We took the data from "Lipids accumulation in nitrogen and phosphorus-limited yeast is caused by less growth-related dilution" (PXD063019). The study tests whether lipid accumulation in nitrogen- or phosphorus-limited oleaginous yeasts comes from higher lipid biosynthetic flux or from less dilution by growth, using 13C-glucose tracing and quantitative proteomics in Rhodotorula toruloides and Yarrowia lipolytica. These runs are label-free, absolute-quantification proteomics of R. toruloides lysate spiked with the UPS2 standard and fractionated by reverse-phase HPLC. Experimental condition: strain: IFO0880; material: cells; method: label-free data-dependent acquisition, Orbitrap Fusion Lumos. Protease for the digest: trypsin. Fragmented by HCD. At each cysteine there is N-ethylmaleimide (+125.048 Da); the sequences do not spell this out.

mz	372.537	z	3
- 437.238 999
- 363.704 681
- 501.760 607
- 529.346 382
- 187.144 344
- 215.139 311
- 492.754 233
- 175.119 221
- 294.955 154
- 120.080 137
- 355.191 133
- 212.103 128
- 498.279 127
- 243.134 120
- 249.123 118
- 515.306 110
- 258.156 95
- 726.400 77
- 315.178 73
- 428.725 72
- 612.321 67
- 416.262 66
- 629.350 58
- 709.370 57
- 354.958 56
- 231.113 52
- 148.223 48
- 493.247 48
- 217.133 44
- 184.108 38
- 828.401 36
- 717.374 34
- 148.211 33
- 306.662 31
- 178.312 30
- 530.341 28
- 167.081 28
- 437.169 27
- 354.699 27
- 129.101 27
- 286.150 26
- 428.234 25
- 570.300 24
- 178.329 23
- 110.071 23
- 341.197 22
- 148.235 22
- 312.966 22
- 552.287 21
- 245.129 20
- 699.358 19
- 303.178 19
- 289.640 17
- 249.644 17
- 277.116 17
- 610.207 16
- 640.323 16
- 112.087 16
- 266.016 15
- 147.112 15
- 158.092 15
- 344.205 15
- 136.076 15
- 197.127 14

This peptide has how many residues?
Number of residues: 9.

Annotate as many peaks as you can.
437.238: y7(2+), 363.704: y6(2+), 501.760: y8(2+), 215.139: a2, 492.754: y8-H2O(2+), 175.119: y1, 120.080: imm. F, 355.191: y6-NH3(2+), 212.103: int. PN, 498.279: y4-NH3, 243.134: b2, 249.123: int. EF-CO, 515.306: y4, 258.156: y4(2+), 726.400: y6, 315.178: y5(2+), 428.725: y7-NH3(2+), 612.321: y5-NH3, 629.350: y5, 709.370: y6-NH3, 493.247: y8-NH3(2+), 217.133: int. FP-CO, 184.108: int. PN-CO, 306.662: y5-NH3(2+), 354.699: y6-H2O(2+), 428.234: y7-H2O(2+), 552.287: int. PNPSR, 245.129: int. FP, 249.644: y4-NH3(2+), 277.116: int. EF, 112.087: imm. R-NH3, 158.092: y1-NH3

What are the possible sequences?
IEFPNPSRR, 99%

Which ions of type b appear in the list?
b2.

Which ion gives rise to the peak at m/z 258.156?
The ion observed at m/z 258.156 is y4(2+). It represents the last 4 residues (PSRR), charge 2+.

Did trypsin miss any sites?
1 skipped, after R8.

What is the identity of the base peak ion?
The m/z 437.238 peak is y7(2+), meaning the last 7 residues (FPNPSRR), charge 2+.